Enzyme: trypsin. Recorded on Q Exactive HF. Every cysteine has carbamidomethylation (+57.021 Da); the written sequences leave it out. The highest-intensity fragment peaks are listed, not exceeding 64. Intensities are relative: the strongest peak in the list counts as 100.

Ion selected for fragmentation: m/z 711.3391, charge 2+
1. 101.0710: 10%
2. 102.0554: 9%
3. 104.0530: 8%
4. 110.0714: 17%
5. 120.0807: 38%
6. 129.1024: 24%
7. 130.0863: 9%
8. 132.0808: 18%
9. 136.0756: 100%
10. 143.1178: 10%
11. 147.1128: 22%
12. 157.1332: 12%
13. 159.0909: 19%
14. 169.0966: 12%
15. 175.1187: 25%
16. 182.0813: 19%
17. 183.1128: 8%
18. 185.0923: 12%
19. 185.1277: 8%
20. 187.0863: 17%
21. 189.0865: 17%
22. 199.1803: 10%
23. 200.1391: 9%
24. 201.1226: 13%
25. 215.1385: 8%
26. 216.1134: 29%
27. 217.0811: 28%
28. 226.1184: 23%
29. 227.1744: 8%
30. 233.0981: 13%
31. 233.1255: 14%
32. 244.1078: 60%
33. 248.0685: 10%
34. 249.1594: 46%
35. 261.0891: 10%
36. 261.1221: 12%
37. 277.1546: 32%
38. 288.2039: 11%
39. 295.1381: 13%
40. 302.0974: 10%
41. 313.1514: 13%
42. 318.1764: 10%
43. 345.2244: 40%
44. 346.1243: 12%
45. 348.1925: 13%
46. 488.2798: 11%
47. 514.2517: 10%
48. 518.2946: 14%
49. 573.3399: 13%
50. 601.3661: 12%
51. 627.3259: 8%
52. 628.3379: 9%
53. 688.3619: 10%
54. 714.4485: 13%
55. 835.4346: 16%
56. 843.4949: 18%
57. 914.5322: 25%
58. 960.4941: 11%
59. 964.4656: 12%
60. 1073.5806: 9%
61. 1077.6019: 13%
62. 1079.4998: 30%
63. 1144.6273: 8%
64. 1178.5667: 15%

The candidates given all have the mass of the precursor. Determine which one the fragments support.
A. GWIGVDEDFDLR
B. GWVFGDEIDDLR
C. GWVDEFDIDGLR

C; GWVDEFDIDGLR. Matched b and y ions stand at 4 for A, 5 for B and 10 for C.

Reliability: 99%
Peak identities: 102.0554: immonium E | 120.0807: immonium F | 159.0909: immonium W | 175.1187: y1 | 216.1134: a2 | 244.1078: b2 | 288.2039: y2 | 345.2244: y3 | 573.3399: y5 | 688.3619: y6 | 835.4346: y7 | 964.4656: y8 | 1079.4998: y9 | 1178.5667: y10